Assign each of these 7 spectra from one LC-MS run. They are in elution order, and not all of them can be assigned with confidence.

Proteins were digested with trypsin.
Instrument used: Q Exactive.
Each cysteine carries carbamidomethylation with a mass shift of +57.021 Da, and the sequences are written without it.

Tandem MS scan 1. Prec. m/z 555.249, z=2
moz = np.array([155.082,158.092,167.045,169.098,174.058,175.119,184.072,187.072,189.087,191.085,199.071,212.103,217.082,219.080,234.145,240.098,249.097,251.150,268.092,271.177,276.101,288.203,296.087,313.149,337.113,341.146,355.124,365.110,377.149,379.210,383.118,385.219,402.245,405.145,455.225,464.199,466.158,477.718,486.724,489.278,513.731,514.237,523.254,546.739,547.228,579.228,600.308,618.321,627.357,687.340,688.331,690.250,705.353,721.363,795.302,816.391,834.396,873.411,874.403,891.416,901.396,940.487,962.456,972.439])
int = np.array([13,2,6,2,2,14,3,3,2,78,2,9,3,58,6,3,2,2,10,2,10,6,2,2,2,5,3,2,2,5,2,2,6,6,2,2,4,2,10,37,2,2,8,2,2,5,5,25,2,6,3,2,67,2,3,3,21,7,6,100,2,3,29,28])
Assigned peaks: none
Best candidate: unidentified

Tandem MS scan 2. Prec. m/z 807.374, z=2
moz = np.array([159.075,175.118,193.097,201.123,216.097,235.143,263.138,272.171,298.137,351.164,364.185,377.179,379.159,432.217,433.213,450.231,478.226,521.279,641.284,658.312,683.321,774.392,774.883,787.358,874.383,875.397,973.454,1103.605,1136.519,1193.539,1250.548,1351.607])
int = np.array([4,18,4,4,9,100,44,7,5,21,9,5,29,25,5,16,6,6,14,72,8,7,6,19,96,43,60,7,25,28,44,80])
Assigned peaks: none
Best candidate: unknown

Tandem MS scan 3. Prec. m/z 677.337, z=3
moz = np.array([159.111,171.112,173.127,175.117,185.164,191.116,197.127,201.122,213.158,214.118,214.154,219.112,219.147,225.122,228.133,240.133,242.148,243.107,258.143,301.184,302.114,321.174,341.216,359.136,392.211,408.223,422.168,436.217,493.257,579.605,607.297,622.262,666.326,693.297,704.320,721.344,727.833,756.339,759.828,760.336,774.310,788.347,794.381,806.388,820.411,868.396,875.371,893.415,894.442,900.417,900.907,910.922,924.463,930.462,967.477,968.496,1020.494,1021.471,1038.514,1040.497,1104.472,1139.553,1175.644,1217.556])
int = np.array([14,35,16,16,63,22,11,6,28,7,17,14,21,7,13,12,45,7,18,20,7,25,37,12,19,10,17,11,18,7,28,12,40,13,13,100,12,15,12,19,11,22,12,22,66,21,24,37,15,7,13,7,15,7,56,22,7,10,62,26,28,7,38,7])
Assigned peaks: 321.174 -> y(3)+, 392.211 -> y(4)+, 493.257 -> y(5)+, 607.297 -> y(6)+, 721.344 -> y(7)+, 820.411 -> y(8)+, 967.477 -> y(9)+, 1038.514 -> y(10)+, 806.388 -> b(7)+, 893.415 -> b(8)+, 704.320 -> y(7)-NH3+, 1020.494 -> y(10)-H2O+, 159.111 -> a(2)+, 240.133 -> int(SVA-H2O), 258.143 -> int(SVA)
Best candidate: VSIM[+15.9949]KACSVAFVNNTASSK
Confidence: very strong, 99%
Also possible: -
Formula: C85H144N24O29S2 | Matched intensity: 37% | Bonds covered: 10 of 18 | Termini: one end was not made by the enzyme | Order taken from the database: V1-C7, S17-K19

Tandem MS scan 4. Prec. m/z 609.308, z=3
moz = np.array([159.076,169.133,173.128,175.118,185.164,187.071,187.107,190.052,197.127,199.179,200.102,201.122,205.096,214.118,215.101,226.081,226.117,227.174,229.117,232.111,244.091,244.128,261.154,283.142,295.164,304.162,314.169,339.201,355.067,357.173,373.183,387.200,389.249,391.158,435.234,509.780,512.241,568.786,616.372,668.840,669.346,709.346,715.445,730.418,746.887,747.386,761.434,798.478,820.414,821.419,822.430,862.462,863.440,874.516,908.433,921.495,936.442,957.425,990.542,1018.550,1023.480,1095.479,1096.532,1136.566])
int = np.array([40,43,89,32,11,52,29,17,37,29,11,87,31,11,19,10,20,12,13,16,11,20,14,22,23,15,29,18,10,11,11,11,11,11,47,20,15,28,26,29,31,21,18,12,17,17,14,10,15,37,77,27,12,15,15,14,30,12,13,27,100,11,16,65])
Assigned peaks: none
Best candidate: unidentified

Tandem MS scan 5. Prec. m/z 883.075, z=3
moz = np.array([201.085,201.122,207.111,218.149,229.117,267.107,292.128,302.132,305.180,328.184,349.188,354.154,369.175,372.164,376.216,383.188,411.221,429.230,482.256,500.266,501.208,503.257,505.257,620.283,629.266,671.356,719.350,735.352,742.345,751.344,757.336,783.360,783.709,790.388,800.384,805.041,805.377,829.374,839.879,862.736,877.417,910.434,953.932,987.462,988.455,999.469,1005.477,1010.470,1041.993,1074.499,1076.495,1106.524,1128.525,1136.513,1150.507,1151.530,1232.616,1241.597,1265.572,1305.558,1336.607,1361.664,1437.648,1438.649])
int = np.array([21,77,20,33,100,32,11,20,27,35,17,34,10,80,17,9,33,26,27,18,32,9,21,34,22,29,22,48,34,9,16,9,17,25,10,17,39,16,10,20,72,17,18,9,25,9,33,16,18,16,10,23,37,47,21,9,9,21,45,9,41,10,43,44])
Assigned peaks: 218.149 -> y(2)+, 349.188 -> y(3)+, 735.352 -> y(7)+, 1305.558 -> y(12)+, 805.041 -> y(22)+++, 372.164 -> b(3)+, 501.208 -> b(4)+, 629.266 -> b(5)+, 742.345 -> b(6)+, 829.374 -> b(7)+, 1128.525 -> b(10)+, 1241.597 -> b(11)+, 1005.477 -> b(18)++, 201.122 -> y(2)-NH3+, 620.283 -> y(6)-H2O+, 751.344 -> y(14)-H2O++, 354.154 -> b(3)-H2O+, 910.434 -> b(8)-H2O+, 207.111 -> a(2)+, 805.377 -> y(22)+++ iso1
Best candidate: AYHEQLSVAEITNSAFEPASMMAK with a sodium ion in place of a proton (+21.982 Da) (unlocalised)
Confidence: strong, 90%
Also possible: -

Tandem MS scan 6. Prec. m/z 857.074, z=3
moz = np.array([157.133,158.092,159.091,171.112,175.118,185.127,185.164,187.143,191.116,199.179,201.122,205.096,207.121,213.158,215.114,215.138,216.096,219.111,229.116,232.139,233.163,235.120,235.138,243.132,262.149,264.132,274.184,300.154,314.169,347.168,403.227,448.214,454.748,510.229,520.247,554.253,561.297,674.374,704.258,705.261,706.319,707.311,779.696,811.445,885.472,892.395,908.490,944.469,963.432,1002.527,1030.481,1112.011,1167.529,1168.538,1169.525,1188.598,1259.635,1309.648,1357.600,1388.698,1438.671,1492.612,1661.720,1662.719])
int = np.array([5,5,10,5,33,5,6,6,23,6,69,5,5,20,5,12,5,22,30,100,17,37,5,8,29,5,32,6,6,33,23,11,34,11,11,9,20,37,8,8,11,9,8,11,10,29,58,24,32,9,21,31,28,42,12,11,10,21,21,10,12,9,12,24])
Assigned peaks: 175.118 -> y(1)+, 232.139 -> y(2)+, 448.214 -> y(4)+, 561.297 -> y(5)+, 674.374 -> y(6)+, 811.445 -> y(7)+, 908.490 -> y(8)+, 454.748 -> y(8)++, 944.469 -> y(18)++, 1030.481 -> y(20)++, 219.111 -> b(2)+, 347.168 -> b(3)+, 510.229 -> b(4)+, 1661.720 -> b(16)+, 1112.011 -> b(21)++, 1169.525 -> b(22)++, 158.092 -> y(1)-NH3+, 215.114 -> y(2)-NH3+, 216.096 -> y(4)-NH3++, 1167.529 -> y(22)-NH3++, 191.116 -> a(2)+, 171.112 -> int(GL), 187.143 -> int(IT-CO), 215.138 -> int(IT), 1662.719 -> b(16)+ iso1
Best candidate: FAQYGDAGLLCGTDGLPHLITDGR with a sodium ion in place of a proton (+21.982 Da) (unlocalised)
Confidence: strong, 90%
Also possible: -

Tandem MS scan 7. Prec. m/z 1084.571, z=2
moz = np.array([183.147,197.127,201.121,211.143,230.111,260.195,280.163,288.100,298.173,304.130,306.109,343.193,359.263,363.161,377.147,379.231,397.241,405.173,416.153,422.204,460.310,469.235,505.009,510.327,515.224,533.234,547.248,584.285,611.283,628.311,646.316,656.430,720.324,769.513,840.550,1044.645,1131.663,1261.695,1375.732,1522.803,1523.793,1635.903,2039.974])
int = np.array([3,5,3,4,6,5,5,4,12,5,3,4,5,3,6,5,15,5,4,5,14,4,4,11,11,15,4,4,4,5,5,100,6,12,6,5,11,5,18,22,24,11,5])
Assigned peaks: none
Best candidate: unidentified